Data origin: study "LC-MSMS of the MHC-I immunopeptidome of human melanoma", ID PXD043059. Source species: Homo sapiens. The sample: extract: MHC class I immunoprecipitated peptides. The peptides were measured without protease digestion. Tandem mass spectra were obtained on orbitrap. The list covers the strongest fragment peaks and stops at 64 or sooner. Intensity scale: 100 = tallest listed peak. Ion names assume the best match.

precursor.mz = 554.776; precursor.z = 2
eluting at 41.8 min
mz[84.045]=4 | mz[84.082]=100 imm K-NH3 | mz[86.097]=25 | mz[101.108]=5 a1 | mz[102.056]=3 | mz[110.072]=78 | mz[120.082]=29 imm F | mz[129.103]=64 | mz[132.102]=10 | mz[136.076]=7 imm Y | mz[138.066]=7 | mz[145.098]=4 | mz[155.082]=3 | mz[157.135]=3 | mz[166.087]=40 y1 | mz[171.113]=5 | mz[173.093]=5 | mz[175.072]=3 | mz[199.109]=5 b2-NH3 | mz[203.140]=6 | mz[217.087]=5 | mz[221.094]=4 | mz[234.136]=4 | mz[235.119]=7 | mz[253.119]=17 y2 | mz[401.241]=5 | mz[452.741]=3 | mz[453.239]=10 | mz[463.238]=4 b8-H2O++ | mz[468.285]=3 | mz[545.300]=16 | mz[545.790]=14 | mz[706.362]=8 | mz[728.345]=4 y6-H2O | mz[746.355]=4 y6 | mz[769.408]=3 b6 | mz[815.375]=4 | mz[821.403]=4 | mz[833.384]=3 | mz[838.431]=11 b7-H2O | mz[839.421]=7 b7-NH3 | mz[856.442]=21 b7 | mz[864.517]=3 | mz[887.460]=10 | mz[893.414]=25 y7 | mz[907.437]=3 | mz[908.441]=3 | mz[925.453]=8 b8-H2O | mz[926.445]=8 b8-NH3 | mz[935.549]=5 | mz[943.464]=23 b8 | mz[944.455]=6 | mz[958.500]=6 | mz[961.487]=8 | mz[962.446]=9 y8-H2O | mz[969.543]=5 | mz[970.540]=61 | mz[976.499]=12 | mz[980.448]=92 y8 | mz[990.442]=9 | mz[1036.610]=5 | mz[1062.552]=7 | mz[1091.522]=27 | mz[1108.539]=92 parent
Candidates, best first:
* KSFRYSSSF, 99%
Modifications: none; Chemical formula: C51H73N13O15; Calculated monoisotopic mass: 1107.5349 Da; Bonds covered: 6 of 8; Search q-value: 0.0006; Organism: Homo sapiens; Observed mass: 1107.537 Da